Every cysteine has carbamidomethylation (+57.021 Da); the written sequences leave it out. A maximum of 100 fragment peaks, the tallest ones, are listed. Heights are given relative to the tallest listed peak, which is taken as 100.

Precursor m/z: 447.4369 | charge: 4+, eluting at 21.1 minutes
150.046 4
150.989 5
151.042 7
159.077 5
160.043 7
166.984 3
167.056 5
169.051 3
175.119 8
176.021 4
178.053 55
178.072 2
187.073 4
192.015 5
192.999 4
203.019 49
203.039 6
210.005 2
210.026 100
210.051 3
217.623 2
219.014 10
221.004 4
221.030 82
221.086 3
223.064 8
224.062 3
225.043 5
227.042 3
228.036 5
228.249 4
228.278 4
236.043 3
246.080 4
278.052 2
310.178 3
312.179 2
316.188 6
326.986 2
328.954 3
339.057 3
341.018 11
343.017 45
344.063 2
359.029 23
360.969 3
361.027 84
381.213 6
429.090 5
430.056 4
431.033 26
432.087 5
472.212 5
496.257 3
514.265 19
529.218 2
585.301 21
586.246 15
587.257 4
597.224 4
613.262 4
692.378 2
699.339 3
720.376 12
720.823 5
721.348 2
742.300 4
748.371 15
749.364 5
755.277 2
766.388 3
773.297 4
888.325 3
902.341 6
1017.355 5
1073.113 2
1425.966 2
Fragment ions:
ion	m/z
y1+ +R	175.119
y2+ +H	312.179
y3+ +C	472.212
y4+ +N	586.246
y5+ +I	699.339
y11++	720.823
b2+ +AD	187.073
a2+	159.077
Interpretation: ADCPRDEDEINCHR [90%]
Molecular formula: C68H107N25O28S2
Calculated mass: 1785.7159 Da
Error: +1.5 ppm
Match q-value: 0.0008
Precursor neutral mass: 1785.718 Da

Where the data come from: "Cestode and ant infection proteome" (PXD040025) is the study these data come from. Origin (species): Temnothorax nylanderi. Proteolysis was carried out with trypsin. Fragmentation: HCD; instrument: Q Exactive HF.